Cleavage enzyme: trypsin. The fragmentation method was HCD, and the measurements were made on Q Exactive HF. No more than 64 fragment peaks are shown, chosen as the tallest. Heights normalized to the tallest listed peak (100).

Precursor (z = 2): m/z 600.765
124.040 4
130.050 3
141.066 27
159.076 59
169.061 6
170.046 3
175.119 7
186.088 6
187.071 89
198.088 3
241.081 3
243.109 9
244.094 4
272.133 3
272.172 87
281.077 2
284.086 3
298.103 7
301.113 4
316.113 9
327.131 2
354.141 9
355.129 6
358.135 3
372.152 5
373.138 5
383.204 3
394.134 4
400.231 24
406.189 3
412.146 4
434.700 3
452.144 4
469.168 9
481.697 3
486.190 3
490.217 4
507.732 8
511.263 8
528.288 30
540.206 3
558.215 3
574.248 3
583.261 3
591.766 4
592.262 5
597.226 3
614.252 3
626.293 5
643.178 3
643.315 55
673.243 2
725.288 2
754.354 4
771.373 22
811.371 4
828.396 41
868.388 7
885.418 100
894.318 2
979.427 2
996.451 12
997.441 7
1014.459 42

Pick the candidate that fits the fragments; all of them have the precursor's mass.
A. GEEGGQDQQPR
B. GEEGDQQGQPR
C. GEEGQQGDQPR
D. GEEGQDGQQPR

(A)

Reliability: 99%
Peaks accounted for:
175.119	y1
272.172	y2
400.231	y3
528.288	y4
643.315	y5
771.373	y6
828.396	y7
885.418	y8
1014.459	y9
507.732	y9++
187.071	b2
316.113	b3
373.138	b4
558.215	b6
673.243	b7
383.204	y3-NH3
511.263	y4-NH3
626.293	y5-NH3
754.354	y6-NH3
811.371	y7-NH3
406.189	y7-NH3++
868.388	y8-NH3
434.700	y8-NH3++
996.451	y9-H2O
997.441	y9-NH3
169.061	b2-H2O
298.103	b3-H2O
412.146	b5-H2O
540.206	b6-H2O
159.076	a2
591.766	precursor-H2O++
186.088	int GQ
243.109	int GGQ
244.094	int QD
301.113	int GQD
358.135	int GGQD
372.152	int QDQ
592.262	precursor-H2O++ isotope